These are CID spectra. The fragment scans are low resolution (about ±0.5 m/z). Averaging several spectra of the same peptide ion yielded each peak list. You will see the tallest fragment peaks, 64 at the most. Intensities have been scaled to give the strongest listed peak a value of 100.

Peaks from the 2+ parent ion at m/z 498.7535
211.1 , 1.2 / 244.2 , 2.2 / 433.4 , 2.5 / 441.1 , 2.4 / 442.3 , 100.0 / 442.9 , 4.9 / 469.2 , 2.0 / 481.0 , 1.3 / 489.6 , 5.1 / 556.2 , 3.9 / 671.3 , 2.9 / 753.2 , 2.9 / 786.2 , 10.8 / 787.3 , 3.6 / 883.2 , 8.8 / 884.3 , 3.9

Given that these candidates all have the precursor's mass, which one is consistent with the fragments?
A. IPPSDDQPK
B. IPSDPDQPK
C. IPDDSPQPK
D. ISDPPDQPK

C (IPDDSPQPK). b and y ions matched to peaks: 6 for A, 6 for B, 10 for C and 4 for D.

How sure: almost certain, 99%
Peaks accounted for: b2 211.1, y2 244.2, b4 441.1, y8 2+ 442.3, y4 469.2, precursor-H2O 2+ 489.6, y5 556.2, y6 671.3, b7 753.2, y7 786.2, y7 isotope 787.3, y8 883.2, y8 isotope 884.3